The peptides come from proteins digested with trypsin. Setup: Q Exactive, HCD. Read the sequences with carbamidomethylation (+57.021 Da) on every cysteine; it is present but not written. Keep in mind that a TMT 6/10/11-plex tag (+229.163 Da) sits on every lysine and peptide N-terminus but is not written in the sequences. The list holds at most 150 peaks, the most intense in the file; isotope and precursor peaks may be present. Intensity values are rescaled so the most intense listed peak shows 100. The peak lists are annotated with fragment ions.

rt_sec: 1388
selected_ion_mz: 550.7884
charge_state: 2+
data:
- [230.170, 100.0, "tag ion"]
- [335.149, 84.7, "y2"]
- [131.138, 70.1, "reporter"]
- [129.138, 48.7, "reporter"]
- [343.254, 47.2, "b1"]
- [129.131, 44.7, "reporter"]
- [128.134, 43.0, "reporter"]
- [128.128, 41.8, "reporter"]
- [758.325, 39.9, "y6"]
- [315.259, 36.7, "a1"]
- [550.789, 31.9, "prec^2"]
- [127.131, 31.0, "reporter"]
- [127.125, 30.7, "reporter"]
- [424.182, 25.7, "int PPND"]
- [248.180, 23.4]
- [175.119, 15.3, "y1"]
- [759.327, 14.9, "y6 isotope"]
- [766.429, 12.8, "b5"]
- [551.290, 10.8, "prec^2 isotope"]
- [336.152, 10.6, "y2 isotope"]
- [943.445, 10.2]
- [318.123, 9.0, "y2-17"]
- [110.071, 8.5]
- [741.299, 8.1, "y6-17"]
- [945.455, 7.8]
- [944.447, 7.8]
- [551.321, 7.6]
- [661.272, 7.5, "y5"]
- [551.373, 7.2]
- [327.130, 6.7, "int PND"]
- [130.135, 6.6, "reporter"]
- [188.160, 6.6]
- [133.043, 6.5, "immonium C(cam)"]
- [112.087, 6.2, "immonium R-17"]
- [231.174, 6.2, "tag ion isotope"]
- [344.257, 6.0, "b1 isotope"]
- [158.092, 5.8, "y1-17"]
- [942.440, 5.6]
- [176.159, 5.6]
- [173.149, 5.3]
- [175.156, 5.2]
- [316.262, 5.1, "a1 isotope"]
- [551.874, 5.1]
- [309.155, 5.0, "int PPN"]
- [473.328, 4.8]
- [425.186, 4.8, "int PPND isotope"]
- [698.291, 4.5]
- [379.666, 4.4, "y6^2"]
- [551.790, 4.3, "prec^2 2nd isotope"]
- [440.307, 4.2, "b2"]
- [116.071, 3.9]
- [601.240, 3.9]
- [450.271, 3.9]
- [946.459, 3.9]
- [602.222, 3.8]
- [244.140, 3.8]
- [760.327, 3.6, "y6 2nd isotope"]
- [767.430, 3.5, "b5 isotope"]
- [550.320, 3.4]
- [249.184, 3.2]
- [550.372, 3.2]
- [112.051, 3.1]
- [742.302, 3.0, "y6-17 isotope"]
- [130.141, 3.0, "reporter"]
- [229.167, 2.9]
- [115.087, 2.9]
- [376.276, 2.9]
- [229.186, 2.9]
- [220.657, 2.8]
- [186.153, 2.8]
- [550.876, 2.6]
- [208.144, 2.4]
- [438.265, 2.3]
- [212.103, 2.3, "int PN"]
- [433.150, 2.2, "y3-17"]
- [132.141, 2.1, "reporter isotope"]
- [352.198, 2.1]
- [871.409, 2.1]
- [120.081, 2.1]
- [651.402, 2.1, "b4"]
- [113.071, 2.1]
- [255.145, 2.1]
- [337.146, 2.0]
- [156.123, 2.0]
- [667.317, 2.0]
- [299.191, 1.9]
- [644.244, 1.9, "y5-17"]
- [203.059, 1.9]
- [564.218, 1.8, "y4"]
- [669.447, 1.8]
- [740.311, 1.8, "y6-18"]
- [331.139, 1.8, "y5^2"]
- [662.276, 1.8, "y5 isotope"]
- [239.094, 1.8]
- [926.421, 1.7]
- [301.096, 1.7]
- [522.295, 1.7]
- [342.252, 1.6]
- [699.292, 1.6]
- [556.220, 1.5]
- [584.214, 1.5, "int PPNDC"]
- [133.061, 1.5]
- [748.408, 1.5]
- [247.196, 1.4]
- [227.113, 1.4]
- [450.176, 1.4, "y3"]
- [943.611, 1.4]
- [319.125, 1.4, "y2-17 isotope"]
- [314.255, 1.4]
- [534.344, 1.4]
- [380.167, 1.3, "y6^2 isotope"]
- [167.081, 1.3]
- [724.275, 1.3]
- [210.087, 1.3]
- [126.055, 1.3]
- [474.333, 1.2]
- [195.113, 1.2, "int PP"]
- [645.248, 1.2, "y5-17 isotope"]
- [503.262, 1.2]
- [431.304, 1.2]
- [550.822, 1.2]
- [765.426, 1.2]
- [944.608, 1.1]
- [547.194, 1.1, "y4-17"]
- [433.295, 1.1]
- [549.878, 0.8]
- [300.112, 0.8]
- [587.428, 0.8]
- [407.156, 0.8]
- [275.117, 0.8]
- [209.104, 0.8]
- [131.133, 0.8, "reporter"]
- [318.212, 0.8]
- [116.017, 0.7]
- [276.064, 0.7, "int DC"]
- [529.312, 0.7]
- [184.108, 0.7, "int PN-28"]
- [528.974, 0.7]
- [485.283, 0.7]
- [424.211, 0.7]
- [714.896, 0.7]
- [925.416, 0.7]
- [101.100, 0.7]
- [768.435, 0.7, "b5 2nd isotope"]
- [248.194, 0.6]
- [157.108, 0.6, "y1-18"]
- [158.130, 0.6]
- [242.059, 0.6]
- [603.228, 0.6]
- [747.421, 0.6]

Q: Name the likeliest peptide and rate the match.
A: LPPNDCR
Confidence in the match: high, 99%
Alternative assignments: none

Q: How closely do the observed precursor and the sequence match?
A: The error is -2.2 ppm, given a calculated m/z of 550.7896.